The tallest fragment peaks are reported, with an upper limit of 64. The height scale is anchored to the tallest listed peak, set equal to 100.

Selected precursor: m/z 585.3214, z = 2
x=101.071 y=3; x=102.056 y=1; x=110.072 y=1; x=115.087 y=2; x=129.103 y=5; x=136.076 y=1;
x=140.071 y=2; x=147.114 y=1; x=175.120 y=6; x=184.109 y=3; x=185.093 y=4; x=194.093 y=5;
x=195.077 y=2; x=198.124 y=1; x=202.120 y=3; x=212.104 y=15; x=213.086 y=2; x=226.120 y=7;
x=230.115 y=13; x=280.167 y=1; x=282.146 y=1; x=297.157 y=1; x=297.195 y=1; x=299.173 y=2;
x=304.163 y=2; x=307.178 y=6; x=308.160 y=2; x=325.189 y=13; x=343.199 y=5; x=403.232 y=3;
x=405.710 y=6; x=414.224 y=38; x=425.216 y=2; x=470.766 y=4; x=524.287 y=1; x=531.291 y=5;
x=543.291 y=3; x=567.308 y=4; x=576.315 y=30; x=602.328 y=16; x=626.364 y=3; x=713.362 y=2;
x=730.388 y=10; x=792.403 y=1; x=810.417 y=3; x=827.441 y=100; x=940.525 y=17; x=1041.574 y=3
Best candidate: QTLPQAQVER 99%
PTMs: none
Molecular formula: C49H84N16O17
Calculated mass: 1168.6200 Da
Precursor mass error: +7.0 ppm
Intensity explained: 87%
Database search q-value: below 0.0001
Species: Nitratidesulfovibrio vulgaris
What each peak is:
- a1, 101.071
- imm. E, 102.056
- y1, 175.120
- internal PQ-CO, 198.124
- a2, 202.120
- b2-H2O, 212.104
- b2-NH3, 213.086
- internal PQ, 226.120
- b2, 230.115
- internal PQA, 297.157
- internal AQV, 299.173
- y2, 304.163
- b3-H2O, 325.189
- b3, 343.199
- y3, 403.232
- y7-NH3++, 405.710
- y7++, 414.224
- internal PQAQ, 425.216
- y8++, 470.766
- internal PQAQV, 524.287
- y4, 531.291
- precursor-H2O++, 576.315
- y5, 602.328
- y6-NH3, 713.362
- y6, 730.388
- y7-NH3, 810.417
- y7, 827.441
- y8, 940.525
- y9, 1041.574

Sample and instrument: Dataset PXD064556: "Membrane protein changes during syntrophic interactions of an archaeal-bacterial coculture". Species listed for the study: Nitratidesulfovibrio vulgaris str. Hildenborough and Methanococcus maripaludis S2. Sample details: material: whole cells; medium: CCMA medium, anaerobic, 37 °C; time: stationary phase. The protein sample was treated with trypsin for digestion. These are HCD spectra acquired on Orbitrap Exploris 480.